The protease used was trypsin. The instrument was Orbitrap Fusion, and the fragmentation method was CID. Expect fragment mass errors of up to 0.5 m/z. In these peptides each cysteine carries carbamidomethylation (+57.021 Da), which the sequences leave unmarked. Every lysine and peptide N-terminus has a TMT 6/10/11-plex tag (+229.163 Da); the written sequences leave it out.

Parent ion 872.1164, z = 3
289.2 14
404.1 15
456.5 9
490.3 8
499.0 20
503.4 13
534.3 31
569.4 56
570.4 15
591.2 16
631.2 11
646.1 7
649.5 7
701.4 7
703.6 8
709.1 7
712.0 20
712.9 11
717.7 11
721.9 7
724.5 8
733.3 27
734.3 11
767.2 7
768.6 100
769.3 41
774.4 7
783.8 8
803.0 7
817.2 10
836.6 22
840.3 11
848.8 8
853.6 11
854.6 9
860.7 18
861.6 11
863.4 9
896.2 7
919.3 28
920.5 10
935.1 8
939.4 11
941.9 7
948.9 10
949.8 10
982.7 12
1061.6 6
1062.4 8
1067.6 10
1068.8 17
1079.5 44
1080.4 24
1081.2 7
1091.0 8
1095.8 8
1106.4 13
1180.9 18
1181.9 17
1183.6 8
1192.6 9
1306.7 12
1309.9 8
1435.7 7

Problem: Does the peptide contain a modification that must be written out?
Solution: Nope.

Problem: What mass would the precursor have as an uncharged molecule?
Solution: Applying (m/z − 1.00728) × 3 yields 2613.327 Da.

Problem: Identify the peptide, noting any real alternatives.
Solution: LLIPLCGAIQNICWDDVDNR, probability 99%

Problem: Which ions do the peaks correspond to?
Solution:
  289.2 y2
  404.1 y3
  503.4 y4
  733.3 y6
  919.3 y7
  1079.5 y8
  1192.6 y9
  1306.7 y10
  717.7 y11^2
  774.4 y12^2
  456.5 b2
  569.4 b3
  499.0 b7^2
  1067.6 b8
  534.3 b8^2
  1180.9 b9
  712.0 b11^2
  768.6 b12^2
  848.8 b13^2
  941.9 b14^2
  1106.4 b17^2
  1061.6 y8-18
  1062.4 y8-17
  649.5 b4-17
  646.1 b10-18^2
  570.4 b3 M+1
  734.3 y6 M+1
  920.5 y7 M+1
  1080.4 y8 M+1
  1181.9 b9 M+1

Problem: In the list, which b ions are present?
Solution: b2, b3, b7, b8, b9, b11, b12, b13, b14 and b17.

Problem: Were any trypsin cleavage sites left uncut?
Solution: No, none.